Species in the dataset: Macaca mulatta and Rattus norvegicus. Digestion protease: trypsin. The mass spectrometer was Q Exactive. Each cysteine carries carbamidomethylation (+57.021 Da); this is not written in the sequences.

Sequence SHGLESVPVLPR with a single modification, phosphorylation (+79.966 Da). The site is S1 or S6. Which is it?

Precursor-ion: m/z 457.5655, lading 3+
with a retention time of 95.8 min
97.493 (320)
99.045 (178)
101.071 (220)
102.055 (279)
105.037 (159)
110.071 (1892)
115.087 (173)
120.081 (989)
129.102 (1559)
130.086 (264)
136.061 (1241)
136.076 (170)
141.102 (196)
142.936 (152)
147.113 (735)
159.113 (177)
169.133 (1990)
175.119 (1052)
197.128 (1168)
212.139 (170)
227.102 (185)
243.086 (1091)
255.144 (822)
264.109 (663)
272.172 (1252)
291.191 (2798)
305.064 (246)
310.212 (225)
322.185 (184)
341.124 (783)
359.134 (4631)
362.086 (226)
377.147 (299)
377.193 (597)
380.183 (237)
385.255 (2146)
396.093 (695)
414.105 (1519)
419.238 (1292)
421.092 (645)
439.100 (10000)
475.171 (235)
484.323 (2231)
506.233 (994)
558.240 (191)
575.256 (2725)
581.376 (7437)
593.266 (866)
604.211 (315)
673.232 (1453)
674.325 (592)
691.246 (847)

S1 carries the modification: S[+79.9663]HGLESVPVLPR. Fits S1, not S6: b2 at 305.064, b4 at 475.171 and b5 at 604.211.

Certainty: 0.99
Assigned peaks:
* 102.055 = Imm-E
* 110.071 = Imm-H
* 169.133 = internal-VP-28
* 175.119 = y1
* 197.128 = internal-VP
* 255.144 = y2-17
* 264.109 = b3-98
* 272.172 = y2
* 291.191 = y5(2+)
* 305.064 = b2
* 310.212 = internal-PVL
* 362.086 = b3
* 377.193 = b4-98
* 385.255 = y3
* 475.171 = b4
* 484.323 = y4
* 506.233 = b5-98
* 581.376 = y5
* 593.266 = b6-98
* 604.211 = b5
* 673.232 = b6-18
* 691.246 = b6